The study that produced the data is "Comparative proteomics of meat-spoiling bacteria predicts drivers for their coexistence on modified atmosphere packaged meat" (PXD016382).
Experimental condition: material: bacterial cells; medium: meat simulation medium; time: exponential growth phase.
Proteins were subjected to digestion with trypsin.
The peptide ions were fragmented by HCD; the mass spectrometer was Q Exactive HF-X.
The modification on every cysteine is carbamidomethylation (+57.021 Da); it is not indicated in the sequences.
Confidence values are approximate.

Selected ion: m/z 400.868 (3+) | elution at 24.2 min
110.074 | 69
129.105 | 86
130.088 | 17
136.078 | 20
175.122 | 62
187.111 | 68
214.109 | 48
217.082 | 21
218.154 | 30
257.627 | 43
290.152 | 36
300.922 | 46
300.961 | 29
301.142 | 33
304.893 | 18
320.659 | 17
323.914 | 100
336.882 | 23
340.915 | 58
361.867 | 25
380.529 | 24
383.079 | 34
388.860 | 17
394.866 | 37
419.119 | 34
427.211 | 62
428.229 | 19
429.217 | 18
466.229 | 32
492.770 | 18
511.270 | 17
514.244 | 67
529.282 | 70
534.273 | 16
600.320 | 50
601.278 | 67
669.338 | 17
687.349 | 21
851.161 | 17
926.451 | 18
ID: [+43.0058]-IRDTASSHDR (medium, 80%)
Observed mass: 1199.582 Da
Ion assignments:
imm H: 110.074
a1: 129.105
y1: 175.122
y3(2+): 214.109
y4(2+): 257.627
y2: 290.152
y5(2+): 301.142
parent-H2O(3+): 394.866
y3: 427.211
b3: 428.229
b4-H2O: 511.270
y4: 514.244
b4: 529.282
b5: 600.320
y5: 601.278
b6-H2O: 669.338
b6: 687.349